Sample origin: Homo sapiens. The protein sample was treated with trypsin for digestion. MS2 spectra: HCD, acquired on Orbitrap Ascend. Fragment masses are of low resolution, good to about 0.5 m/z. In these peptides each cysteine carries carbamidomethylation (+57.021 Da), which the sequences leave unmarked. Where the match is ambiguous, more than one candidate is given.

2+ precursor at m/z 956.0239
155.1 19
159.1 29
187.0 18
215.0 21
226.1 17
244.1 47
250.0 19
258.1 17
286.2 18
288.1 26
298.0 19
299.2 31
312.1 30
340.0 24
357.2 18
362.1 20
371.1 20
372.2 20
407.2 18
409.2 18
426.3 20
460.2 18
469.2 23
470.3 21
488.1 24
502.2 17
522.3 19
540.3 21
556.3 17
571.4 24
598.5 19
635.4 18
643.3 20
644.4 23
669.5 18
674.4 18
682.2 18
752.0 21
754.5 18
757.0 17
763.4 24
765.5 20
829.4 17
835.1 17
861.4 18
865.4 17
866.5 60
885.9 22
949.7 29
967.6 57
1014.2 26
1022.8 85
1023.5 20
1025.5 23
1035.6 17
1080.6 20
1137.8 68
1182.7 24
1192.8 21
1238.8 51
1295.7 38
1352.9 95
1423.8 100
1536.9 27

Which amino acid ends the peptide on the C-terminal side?
Arginine, R.

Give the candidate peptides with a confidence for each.
  SVGMIAGGTGITPMLQVIR(+10.01) 0.98

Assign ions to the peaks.
y(7) = 866.5 | y(8) +T = 967.6 | y(9) +I = 1080.6 | y(10) +G = 1137.8 | y(11) +T = 1238.8 | y(12) +G = 1295.7 | y(13) +G = 1352.9 | y(14) +A = 1423.8 | y(15) +I = 1536.9 | b(2) +SV = 187.0 | b(3) +G = 244.1 | b(5) +MI = 488.1 | b(3)-H2O = 226.1 | b(4)-H2O = 357.2 | a(2) = 159.1

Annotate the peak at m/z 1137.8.
mz=1137.8; ion=y(10); description=the last 10 residues (GITPMLQVIR), charge 1+

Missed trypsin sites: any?
No.